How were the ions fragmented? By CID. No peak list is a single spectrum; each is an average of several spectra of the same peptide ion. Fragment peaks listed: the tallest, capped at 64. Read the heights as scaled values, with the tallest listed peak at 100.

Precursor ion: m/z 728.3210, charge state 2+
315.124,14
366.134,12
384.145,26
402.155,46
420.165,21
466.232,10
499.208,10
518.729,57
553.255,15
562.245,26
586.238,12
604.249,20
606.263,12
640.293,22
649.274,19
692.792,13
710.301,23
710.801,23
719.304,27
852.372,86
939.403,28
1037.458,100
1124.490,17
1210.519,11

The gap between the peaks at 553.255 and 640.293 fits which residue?
Delta = 87.038; match: serine (S) (residue mass 87.032).

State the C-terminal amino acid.
Arginine (R)

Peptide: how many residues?
Residue count: 15.

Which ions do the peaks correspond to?
b4-H2O (315.124), b5-H2O (402.155), b5 (420.165), y4 (466.232), b6-H2O (499.208), y10++ (518.729), y5 (553.255), y11++ (562.245), b7-H2O (586.238), b7 (604.249), y6 (640.293), y13++ (649.274), y14++ (692.792), p-H2O++ (719.304), y8 (852.372), y9 (939.403), y12 (1210.519)

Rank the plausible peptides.
ASSSSPSPDSSFGSR - very high, 99%

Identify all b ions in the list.
b5 and b7.